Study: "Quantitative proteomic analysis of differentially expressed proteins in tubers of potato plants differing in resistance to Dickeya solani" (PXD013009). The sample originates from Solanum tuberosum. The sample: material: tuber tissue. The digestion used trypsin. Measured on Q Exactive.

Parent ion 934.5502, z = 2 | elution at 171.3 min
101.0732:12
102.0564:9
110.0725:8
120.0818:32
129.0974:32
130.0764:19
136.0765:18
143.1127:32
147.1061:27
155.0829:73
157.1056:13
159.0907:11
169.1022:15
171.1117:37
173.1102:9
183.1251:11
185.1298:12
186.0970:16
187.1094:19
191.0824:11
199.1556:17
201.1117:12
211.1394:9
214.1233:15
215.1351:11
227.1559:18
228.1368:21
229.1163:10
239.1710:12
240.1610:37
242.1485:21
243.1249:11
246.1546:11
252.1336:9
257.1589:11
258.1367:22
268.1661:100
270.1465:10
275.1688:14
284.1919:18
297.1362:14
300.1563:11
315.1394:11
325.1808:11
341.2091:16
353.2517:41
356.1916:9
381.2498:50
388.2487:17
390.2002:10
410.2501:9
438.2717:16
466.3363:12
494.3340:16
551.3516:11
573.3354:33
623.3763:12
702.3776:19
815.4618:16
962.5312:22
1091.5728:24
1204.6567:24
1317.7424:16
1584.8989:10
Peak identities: 275.1688 y2 | 573.3354 y5 | 702.3776 y6 | 815.4618 y7 | 962.5312 y8 | 1091.5728 y9 | 1204.6567 y10 | 1317.7424 y11 | 1584.8989 y14 | 171.1117 b2 | 381.2498 b4 | 438.2717 b5 | 551.3516 b6 | 257.1589 y2-H2O | 353.2517 a4 | 268.1661 int. IPG | 300.1563 int. LEG | 390.2002 int. LEF | 494.3340 int. PGIIL | 623.3763 int. PGIILE | 102.0564 imm. E | 120.0818 imm. F
Candidate peptides:
- GIIPGIILEFLEGQLQK (0.99)
Mods: none | Theoretical neutral mass: 1867.0819 Da | Precursor error: +2.1 ppm | Explained intensity: 43% | Bond coverage: 12 of 16 | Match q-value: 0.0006 | Observed mass: 1867.086 Da | Order not shown by the fragments: G1-I2, G13-L15, Q16-K17